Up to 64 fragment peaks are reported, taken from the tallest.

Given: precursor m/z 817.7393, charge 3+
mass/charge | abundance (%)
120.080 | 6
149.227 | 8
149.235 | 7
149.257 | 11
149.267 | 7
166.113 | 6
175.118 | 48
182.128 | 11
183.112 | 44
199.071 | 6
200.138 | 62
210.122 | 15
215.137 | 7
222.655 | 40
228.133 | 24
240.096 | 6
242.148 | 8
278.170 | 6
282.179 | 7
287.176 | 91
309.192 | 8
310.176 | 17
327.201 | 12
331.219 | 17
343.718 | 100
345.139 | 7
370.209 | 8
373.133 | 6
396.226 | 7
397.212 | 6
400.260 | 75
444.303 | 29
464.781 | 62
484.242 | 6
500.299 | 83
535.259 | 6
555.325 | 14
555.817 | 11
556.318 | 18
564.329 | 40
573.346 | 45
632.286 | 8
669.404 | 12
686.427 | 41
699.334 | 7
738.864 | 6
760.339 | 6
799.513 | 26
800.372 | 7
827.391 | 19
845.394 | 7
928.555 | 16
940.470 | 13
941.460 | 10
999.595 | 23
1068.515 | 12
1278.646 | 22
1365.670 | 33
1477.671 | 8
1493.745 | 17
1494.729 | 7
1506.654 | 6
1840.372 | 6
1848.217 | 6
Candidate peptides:
1) QVVSSSEQLQSC[+47.9847]QAEIIELRR, probability 0.90
Molecular formula: C99H171N31O39S | Monoisotopic mass: 2450.2071 Da | Error: -4.5 ppm | Explained intensity: 83% | Observed mass: 2450.196 Da | Residues whose order the peaks leave open: Q1-V2, S4-Q8
Fragment annotation:
* 166.113 = y2^2
* 175.118 = y1
* 200.138 = a2
* 210.122 = b2-H2O
* 222.655 = y3^2
* 228.133 = b2
* 242.148 = QL internal
* 278.170 = y4-H2O^2
* 287.176 = y4^2
* 309.192 = b3-H2O
* 310.176 = b3-NH3
* 327.201 = b3
* 331.219 = y2
* 343.718 = y5^2
* 345.139 = SEQ internal
* 370.209 = QLQ internal
* 396.226 = b4-H2O
* 400.260 = y6^2
* 444.303 = y3
* 464.781 = y7^2
* 484.242 = b5-NH3
* 500.299 = y8^2
* 555.817 = y9-NH3^2
* 556.318 = y4-NH3
* 564.329 = y9^2
* 573.346 = y4
* 669.404 = y5-NH3
* 686.427 = y5
* 699.334 = b7-H2O
* 738.864 = y12-NH3^2
* 799.513 = y6
* 827.391 = b8-H2O
* 845.394 = b8
* 928.555 = y7
* 940.470 = b9-H2O
* 941.460 = b9-NH3
* 999.595 = y8
* 1278.646 = y10
* 1365.670 = y11
* 1493.745 = y12

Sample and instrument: Protease for the digest: trypsin. Instrument = Orbitrap Fusion Lumos.